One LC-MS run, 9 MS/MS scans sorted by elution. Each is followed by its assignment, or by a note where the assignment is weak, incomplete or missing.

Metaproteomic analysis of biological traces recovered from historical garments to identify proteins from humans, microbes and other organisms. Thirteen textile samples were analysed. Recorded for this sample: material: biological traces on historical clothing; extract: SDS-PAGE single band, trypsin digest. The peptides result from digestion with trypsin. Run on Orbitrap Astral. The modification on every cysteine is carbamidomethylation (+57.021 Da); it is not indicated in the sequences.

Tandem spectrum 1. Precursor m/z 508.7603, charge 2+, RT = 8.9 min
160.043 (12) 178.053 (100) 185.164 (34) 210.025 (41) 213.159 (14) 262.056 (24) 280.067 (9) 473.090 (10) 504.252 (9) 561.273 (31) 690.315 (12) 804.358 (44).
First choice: VLNEGGGQSR, probability 90%
PTMs: none
Precursor error: +1.4 ppm
Bond coverage: 4 of 9
Assignments: a2+ = 185.16, b2+ = 213.16, y5+ = 504.25, y6+ = 561.27, y7+ = 690.32, y8+ = 804.36

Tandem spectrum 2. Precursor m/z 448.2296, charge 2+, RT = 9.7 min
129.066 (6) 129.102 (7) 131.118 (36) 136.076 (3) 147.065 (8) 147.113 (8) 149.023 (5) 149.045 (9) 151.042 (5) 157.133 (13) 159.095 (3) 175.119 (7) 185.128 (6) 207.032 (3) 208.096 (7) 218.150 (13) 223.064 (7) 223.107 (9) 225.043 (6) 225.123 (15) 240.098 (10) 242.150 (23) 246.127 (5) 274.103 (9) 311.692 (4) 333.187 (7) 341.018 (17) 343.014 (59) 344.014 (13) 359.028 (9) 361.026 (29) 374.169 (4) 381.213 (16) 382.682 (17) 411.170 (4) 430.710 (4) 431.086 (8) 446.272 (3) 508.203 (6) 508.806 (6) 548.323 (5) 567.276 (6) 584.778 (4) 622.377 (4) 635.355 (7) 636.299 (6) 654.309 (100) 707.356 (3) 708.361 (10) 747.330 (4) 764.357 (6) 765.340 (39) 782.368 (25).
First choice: IQSGEYAK, probability 95%
PTMs: none
Precursor error: -0.1 ppm
Bond coverage: 6 of 7
Assignments: y1-H2O+ = 129.10, immonium Y = 136.08, y1+ = 147.11, y2+ = 218.15, b2-NH3+ = 225.12, b2+ = 242.15, int(SGE) = 274.10, y3+ = 381.21, y7-H2O++ = 382.68, y5+ = 567.28, y6-H2O+ = 636.30, y6+ = 654.31, y7-H2O+ = 764.36, y7-NH3+ = 765.34, y7+ = 782.37

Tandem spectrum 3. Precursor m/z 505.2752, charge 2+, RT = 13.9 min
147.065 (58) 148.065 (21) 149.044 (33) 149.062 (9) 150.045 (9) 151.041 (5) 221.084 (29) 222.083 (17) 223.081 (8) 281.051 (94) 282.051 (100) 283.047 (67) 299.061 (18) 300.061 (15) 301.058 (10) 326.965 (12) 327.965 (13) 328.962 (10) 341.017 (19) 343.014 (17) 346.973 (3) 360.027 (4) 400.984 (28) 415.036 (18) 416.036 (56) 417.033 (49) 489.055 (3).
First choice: unidentified

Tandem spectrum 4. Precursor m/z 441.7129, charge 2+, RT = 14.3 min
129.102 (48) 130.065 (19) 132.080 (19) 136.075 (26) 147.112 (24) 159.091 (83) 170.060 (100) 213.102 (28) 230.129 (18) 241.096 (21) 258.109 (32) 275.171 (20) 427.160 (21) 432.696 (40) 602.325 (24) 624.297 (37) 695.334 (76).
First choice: not identified

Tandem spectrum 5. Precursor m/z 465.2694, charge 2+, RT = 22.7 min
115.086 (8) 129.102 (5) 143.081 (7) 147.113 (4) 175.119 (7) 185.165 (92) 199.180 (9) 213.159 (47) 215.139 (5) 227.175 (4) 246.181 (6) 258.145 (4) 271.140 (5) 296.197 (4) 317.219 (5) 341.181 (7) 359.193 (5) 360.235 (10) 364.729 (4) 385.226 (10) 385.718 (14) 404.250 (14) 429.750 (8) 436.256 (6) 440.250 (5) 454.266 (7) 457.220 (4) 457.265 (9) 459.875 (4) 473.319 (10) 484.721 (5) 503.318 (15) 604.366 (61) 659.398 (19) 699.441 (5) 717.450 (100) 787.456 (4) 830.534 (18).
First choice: not identified

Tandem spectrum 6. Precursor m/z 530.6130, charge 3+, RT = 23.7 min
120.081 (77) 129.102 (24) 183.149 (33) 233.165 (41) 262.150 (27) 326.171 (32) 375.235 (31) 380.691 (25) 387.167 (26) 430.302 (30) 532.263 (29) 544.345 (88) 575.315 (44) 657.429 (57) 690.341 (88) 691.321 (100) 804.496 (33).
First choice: none found

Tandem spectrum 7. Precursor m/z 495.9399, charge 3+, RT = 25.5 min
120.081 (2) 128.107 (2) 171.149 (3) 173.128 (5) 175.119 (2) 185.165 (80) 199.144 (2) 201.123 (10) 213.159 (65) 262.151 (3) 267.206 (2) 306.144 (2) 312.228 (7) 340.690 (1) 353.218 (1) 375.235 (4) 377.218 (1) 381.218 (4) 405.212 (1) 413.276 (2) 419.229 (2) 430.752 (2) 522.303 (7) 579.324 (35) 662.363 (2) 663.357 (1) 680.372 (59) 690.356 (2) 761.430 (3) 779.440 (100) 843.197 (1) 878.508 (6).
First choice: no reliable match
Some peaks fit a peptide that may have been co-isolated: LVVTGFISR (2+), giving y1+ = 175.12, b2+ = 213.16, y2+ = 262.15, b3+ = 312.23, y3+ = 375.24, b4+ = 413.28, y4+ = 522.30, y5+ = 579.32, y6+ = 680.37, y7+ = 779.44, y8+ = 878.51

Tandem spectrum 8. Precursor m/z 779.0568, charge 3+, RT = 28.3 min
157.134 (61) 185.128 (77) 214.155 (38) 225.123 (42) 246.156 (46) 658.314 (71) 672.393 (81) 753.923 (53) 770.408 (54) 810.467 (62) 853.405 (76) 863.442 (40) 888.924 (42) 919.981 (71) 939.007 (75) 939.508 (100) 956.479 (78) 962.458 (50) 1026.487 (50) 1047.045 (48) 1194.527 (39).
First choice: ALVGAFAGQNLVNFHAADGSGYR, probability 90%
PTMs: none
Precursor error: -0.8 ppm
Bond coverage: 7 of 22
Assignments: a2+ = 157.13, b2+ = 185.13, b15++ = 770.41, y16++ = 853.41, y17++ = 888.92, y18++ = 962.46, y20++ = 1026.49, y11+ = 1194.53

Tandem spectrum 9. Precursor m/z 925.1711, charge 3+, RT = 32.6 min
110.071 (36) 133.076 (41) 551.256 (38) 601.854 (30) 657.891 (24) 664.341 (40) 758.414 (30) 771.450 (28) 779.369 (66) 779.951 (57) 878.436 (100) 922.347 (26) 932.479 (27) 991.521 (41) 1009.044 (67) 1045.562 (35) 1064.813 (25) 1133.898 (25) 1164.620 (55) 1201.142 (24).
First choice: unassigned